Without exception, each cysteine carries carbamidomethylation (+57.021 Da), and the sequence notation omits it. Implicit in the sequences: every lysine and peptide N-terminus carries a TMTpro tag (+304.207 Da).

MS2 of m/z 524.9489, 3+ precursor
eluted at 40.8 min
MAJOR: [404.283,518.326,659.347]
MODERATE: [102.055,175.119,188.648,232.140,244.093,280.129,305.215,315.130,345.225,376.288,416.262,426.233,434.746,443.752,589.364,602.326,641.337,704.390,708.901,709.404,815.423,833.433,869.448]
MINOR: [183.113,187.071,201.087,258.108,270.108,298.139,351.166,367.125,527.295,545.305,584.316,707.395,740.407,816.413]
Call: VNADE[Dehydrated]VGGEALGR
Estimated probability: 25%
Not ruled out: VNADEVGGE[Dehydrated]ALGR, 20%; something unlisted, 55%
The site of the modification is ambiguous.
Fragment annotation for the first candidate:
* 175.119 = y1
* 232.140 = y2
* 345.225 = y3
* 416.262 = y4
* 545.305 = y5
* 602.326 = y6
* 659.347 = y7
* 869.448 = y9
* 404.283 = b1
* 518.326 = b2
* 589.364 = b3
* 704.390 = b4
* 815.423 = b5
* 527.295 = y5-H2O
* 584.316 = y6-H2O
* 641.337 = y7-H2O
* 740.407 = y8-H2O
* 376.288 = a1
* 187.071 = int(AD)
* 201.087 = int(EA)
* 244.093 = int(GGE)
* 258.108 = int(GEA)
* 315.130 = int(GGEA)
* 102.055 = imm. E
* 305.215 = whole tag

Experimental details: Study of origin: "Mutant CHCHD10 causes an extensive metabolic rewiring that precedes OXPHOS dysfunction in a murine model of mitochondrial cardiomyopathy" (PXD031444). Source species: Mus musculus. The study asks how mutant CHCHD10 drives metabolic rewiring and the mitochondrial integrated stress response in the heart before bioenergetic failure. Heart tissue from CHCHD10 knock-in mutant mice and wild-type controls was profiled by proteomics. Conditions of this sample: material: heart. Peptides were generated by digestion with trypsin. Instrument: Orbitrap Fusion Lumos, HCD.